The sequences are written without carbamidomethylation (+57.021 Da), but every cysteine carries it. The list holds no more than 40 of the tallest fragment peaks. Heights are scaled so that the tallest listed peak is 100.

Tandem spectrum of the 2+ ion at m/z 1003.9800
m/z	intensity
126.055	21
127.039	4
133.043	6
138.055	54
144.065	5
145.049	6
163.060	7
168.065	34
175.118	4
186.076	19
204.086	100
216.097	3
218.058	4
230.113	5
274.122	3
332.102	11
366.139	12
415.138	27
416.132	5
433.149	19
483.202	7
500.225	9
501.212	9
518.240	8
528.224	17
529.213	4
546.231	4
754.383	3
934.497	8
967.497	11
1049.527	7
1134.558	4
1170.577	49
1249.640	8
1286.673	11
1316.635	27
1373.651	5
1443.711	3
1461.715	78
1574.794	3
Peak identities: {"175.118": "y1", "934.497": "y9", "1049.527": "y10", "1249.640": "y12", "1461.715": "y14", "1574.794": "y15", "218.058": "b2", "332.102": "b3", "433.149": "b4", "546.231": "b5", "1443.711": "y14-H2O", "415.138": "b4-H2O", "528.224": "b5-H2O", "529.213": "b5-NH3", "133.043": "a1", "518.240": "a5"}
Best candidate: CGNTIPDSIDTSSNTAVVR [90%]
Molecular formula: C80H135N25O33S
Precursor error: +4.0 ppm
Backbone bonds with an ion: 8 of 18
Taxon: Homo sapiens
Observed mass: 2005.945 Da
Order taken from the database: C1-G2, P6-D7, S8-I9, T11-V18

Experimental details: Species sampled: Homo sapiens. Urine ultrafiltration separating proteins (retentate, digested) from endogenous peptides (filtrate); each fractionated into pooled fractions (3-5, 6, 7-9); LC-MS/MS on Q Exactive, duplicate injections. Experimental condition: material: urine; clinical group: healthy; extract: protein fraction (ultrafiltration retentate, digested); fraction: fraction 3-5; method: LC-MS/MS, Q Exactive. Fragmentation type: HCD.